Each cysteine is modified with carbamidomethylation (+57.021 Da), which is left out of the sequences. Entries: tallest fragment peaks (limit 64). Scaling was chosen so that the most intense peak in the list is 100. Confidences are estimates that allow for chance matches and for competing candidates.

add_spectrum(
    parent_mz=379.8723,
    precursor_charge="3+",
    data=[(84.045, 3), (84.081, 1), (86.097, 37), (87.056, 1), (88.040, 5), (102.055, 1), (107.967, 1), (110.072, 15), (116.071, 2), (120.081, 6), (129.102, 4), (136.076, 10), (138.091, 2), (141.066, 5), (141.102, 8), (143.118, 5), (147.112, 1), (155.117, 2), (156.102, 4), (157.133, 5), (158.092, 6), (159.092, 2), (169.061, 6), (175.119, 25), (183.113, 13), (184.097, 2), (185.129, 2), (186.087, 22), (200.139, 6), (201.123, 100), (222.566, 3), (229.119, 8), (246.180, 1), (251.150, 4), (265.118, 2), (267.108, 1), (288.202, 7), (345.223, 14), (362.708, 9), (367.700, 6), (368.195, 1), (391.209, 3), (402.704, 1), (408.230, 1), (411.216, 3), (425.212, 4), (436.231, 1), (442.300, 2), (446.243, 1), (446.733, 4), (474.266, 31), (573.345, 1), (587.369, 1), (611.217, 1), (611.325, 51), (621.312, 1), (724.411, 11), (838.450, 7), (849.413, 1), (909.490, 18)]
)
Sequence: DLANLHEGLR
Probability: 99%
Also possible: none
Modified residues: none
Monoisotopic mass: 1136.5938 Da
Precursor mass error: +1.1 ppm
Matched intensity: 78%
Cleavages seen: 8 of 9
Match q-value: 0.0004
Source protein: GrpE protein homolog (BJF96_g454, A0A2J8EMD9)
Species: Verticillium dahliae
Order taken from the database: D1-L2
Peak identities: Imm-E-18 at 84.045 | Imm-L/I at 86.097 | Imm-N at 87.056 | a1 at 88.040 | Imm-E at 102.055 | Imm-H at 110.072 | int. LA-28 at 157.133 | y1-17 at 158.092 | y1 at 175.119 | int. LA at 185.129 | int. AN at 186.087 | a2 at 201.123 | b2 at 229.119 | int. LH at 251.150 | int. HE at 267.108 | y2 at 288.202 | y3 at 345.223 | y6^2+ at 362.708 | y7-17^2+ at 411.216 | int. ANLH at 436.231 | y8-18^2+ at 446.243 | y8-17^2+ at 446.733 | y4 at 474.266 | y5 at 611.325 | y6 at 724.411 | y7 at 838.450 | y8 at 909.490

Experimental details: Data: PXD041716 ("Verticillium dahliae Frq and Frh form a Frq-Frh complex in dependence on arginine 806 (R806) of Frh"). Sample from Verticillium dahliae JR2. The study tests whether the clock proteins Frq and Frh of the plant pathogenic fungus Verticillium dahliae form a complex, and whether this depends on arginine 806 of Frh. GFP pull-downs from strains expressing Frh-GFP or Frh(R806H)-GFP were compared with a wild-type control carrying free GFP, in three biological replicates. Experimental condition: strain: JR2; material: mycelium; medium: simulated xylem medium; time: 2 days; extract: GFP pull-down eluate. Protein digestion was performed with trypsin. Data were collected on Q Exactive HF. Fragment peaks have been charge-reduced to 1+ wherever their charge could be determined.